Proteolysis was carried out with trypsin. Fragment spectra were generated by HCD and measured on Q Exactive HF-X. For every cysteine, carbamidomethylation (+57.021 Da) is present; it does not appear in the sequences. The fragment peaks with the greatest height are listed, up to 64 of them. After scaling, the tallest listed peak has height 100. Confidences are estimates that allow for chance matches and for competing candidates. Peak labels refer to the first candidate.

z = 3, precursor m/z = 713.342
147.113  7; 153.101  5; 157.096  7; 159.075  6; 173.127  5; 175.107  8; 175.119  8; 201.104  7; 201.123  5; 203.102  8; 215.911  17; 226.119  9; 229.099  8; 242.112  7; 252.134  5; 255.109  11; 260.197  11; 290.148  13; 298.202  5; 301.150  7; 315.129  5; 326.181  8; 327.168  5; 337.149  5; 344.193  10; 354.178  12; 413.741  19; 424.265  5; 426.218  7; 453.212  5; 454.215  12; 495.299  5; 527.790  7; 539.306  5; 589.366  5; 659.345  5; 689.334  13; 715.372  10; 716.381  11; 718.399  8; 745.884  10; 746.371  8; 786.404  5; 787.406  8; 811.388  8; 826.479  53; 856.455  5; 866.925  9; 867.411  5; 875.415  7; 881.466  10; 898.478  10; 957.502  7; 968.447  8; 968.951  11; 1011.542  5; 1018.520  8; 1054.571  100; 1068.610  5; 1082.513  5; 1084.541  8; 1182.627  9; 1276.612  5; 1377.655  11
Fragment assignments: a2 = 175.11 | y1 = 175.12 | b2 = 203.10 | b3-H2O = 242.11 | y11^2 = 689.33 | y6 = 718.40 | y12^2 = 745.88 | y13^2 = 811.39 | y14-NH3^2 = 866.93 | y14^2 = 875.42 | y7 = 881.47 | y16^2 = 968.45 | y16^2+i = 968.95 | y8 = 1018.52 | y10 = 1276.61 | y11 = 1377.66
Candidates, best first:
1) TTGEQMITEEHYE(+14.02)SVTIR	40%
2) TTGEQMITEEHYESVTIR(+14.02)	5%
Positional isomers that this scan does not fully resolve.